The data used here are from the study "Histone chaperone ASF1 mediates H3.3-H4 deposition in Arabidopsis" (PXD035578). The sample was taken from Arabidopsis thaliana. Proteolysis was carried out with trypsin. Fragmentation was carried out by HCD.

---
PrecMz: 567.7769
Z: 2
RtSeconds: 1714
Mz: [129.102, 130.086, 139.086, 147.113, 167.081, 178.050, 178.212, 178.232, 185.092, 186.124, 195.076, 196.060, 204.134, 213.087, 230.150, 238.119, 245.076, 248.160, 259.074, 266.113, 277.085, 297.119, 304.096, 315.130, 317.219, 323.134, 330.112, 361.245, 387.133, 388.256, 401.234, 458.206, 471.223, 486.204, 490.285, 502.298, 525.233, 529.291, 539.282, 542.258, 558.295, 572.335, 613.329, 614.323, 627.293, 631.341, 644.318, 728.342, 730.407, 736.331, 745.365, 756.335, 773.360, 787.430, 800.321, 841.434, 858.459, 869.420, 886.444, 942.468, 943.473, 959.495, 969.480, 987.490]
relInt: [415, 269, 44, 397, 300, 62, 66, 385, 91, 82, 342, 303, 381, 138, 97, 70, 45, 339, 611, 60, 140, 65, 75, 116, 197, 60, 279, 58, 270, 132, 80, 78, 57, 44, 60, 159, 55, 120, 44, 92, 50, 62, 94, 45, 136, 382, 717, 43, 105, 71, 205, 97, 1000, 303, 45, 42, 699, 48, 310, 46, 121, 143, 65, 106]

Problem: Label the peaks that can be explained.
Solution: 259.07 -> b2-18, 129.10 -> y1-18, 147.11 -> y1, 631.34 -> y6, 204.13 -> y2, 787.43 -> y8, 330.11 -> b3-18, 387.13 -> b4-18, 130.09 -> y1-17, 317.22 -> y3, 502.30 -> y5, 277.09 -> b2, 213.09 -> b2-64, 388.26 -> y4, 315.13 -> int. ENA, 987.49 -> y10-18, 730.41 -> y7, 613.33 -> y6-18, 186.12 -> y2-18, 297.12 -> int. ENA-18, 800.32 -> b8-18, 486.20 -> b5-18, 841.43 -> y9-17

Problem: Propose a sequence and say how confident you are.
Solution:
1) EM(ox)AGVENALGK (confidence 99%)

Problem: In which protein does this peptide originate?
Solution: Small ribosomal subunit protein uS5c (rps5, P93014), residues 253 to 263; it is shared, with other genes numbering 1.

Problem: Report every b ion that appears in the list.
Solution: b2.

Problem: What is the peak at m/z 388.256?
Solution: The ion at m/z 388.256 is y4, corresponding to the last 4 residues (ALGK), charge 1+.

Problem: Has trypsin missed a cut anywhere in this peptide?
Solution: Zero.